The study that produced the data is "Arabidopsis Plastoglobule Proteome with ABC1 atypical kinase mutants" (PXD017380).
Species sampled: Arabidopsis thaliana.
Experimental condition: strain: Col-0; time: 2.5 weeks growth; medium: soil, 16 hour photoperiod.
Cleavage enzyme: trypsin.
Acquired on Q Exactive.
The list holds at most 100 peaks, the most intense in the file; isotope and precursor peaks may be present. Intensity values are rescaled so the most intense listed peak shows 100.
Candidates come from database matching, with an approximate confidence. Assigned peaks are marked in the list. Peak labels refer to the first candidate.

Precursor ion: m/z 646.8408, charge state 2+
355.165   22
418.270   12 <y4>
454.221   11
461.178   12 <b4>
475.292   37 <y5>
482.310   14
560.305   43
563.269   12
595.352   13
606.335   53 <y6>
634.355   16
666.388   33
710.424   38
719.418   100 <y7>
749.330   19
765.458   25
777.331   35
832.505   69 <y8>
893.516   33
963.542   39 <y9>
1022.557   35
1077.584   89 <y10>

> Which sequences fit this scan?
SQNMILMGGLTK (99%)

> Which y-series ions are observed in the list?
y4, y5, y6, y7, y8, y9 and y10.

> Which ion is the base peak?
That peak, m/z 719.418, is y7: the last 7 residues (LMGGLTK), charge 1+.

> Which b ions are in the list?
b4.